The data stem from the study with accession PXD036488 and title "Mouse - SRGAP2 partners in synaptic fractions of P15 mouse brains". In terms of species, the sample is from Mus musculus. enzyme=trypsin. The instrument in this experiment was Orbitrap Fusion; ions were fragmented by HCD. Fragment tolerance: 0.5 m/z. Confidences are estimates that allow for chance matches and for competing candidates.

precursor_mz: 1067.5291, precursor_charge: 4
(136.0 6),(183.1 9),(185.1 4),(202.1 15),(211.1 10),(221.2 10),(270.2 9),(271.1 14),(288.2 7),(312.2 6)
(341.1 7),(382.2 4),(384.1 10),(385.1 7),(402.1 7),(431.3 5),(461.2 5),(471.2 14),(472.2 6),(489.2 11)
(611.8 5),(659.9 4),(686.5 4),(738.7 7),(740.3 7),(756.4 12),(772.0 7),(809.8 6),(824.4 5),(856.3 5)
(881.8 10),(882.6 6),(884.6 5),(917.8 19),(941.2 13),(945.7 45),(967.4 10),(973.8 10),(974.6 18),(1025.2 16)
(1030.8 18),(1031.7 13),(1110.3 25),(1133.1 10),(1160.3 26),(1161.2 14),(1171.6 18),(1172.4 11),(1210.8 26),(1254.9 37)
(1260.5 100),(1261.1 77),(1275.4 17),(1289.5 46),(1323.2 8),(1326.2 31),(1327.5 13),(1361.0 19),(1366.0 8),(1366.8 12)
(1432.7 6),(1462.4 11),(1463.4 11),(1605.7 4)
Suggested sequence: NSSLSPGLNTSNGDGSETETTSAILASVKEQELQFERLTR
Confidence: 90%
PTMs: none
Formula: C177H292N52O70
Bonds covered: 11 of 39
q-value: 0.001
Fragment annotation:
b2-NH3+: 185.1
b2+: 202.1
b3-H2O+: 271.1
b4-H2O+: 384.1
b4+: 402.1
a5+: 461.2
b5-H2O+: 471.2
b5+: 489.2
b8+: 756.4
y15++: 917.8
y17++: 1030.8
y20++: 1160.3
y32+++: 1171.6
y21++: 1210.8
y35+++: 1260.5
y22++: 1275.4
y36+++: 1289.5
b14-NH3+ or y37+++: 1327.5
y26++: 1462.4
y29++: 1605.7